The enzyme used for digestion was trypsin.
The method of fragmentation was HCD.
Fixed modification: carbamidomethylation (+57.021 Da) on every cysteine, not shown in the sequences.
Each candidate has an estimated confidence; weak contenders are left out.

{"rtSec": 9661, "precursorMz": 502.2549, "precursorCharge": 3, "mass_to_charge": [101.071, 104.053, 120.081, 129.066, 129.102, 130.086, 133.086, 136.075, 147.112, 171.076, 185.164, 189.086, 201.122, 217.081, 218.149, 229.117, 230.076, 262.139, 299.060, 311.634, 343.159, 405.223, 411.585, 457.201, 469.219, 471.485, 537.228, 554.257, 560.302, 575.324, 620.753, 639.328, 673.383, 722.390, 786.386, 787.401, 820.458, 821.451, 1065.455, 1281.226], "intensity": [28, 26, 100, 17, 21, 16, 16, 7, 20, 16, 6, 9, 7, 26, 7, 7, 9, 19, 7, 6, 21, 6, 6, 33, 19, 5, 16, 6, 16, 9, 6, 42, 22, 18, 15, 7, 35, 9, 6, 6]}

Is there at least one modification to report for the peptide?
No, none to report.

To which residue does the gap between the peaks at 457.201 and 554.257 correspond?
Peak-to-peak difference 97.056; matches proline (P), residue mass 97.053.

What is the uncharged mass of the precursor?
A neutral mass of 1503.743 Da follows from (m/z − 1.00728) × 3.

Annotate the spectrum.
* 147.112 = y1 +K
* 218.149 = y2 +A
* 560.302 = y5 +DQV
* 673.383 = y6 +L
* 820.458 = y7 +F
* 230.076 = b2 +ND
* 343.159 = b3 +L
* 457.201 = b4 +N
* 554.257 = b5 +P
* 129.102 = y1-H2O
* 130.086 = y1-NH3
* 201.122 = y2-NH3
* 537.228 = b5-NH3
* 229.117 = internal DL
* 101.071 = imm(Q)
* 104.053 = imm(M)
* 120.081 = imm(F)

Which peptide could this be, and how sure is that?
1. NDLNPMFLDQVAK (firm)

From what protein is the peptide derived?
Phospholipase A-2-activating protein (PLAA, Q9Y263), residues 437 to 449.